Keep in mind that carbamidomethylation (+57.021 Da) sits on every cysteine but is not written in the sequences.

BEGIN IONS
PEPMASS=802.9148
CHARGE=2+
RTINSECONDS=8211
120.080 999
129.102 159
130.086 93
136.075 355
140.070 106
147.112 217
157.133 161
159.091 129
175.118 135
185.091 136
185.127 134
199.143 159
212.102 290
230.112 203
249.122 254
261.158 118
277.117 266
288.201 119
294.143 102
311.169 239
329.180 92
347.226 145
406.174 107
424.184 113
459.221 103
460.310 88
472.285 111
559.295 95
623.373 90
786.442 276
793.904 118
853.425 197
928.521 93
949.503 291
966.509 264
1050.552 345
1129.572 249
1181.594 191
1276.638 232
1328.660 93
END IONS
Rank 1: QTVFYLDDYLTVK [0.99]
Error: +1.0 ppm
Explained intensity: 54%
Backbone bonds with an ion: 9 of 12
From protein: type I protein arginine methyltransferase (PRMT1, A0A671YFH5)
Order taken from the database: Q1-T2, T11-V12
Fragment assignments: 120.080: imm(F); 129.102: y1-H2O; 130.086: y1-NH3; 136.075: imm(Y); 147.112: y1; 212.102: b2-H2O; 230.112: b2; 311.169: b3-H2O; 329.180: b3; 347.226: y3; 459.221: b4-NH3; 460.310: y4; 623.373: y5; 793.904: precursor-H2O++; 853.425: y7; 966.509: y8; 1129.572: y9; 1276.638: y10

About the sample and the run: The biological source of the sample is Sparus aurata. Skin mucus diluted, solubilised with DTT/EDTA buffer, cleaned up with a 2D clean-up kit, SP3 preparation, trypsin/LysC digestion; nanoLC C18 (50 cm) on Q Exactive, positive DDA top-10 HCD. Experimental condition: material: skin mucus; treatment: hypoxia. Proteins were digested with trypsin. Note that the instrument was Q Exactive.